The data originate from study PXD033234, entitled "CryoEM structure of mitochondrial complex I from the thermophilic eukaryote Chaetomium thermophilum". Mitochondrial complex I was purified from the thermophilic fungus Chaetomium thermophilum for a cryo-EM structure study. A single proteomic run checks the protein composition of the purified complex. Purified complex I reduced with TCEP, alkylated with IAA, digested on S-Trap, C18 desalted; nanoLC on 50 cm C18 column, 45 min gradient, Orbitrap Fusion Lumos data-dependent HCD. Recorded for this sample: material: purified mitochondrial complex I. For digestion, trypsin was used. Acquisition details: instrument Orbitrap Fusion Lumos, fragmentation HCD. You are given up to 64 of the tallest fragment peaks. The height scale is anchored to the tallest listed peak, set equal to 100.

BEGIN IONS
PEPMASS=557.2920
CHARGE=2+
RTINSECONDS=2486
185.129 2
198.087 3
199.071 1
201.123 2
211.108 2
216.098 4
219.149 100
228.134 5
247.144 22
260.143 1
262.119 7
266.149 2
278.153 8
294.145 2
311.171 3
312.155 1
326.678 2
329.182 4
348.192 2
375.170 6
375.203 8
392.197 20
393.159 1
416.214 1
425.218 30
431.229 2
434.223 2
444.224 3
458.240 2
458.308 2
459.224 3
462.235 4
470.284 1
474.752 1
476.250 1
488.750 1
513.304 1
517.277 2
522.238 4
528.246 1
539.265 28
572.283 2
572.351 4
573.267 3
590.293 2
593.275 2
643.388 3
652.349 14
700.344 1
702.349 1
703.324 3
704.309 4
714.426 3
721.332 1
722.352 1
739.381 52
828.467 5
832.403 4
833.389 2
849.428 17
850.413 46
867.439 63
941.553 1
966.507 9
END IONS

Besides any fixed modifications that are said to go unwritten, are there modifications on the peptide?
No, none.

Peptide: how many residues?
Length: 9 residues.

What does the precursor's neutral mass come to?
1112.569 Da, from (m/z − 1.00728) × 2.

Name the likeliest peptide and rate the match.
FVQSLFNMK, probability 99%

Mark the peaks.
int. QS-H2O 198.09, int. SL 201.12, int. QS 216.10, a2 219.15, int. VQ 228.13, b2 247.14, y2-H2O 260.14, int. FN 262.12, y2 278.15, int. QSL-H2O 311.17, y5^2 326.68, int. QSL 329.18, int. SLF 348.19, y3-NH3 375.17, b3 375.20, y3 392.20, int. FNM 393.16, y7-H2O^2 425.22, y7^2 434.22, b4-H2O 444.22, b4 462.24, y8-H2O^2 474.75, int. QSLF 476.25, y4-NH3 522.24, y4 539.27, y5 652.35, y6-NH3 722.35, y6 739.38, y7-H2O 849.43, y7-NH3 850.41, y7 867.44, y8 966.51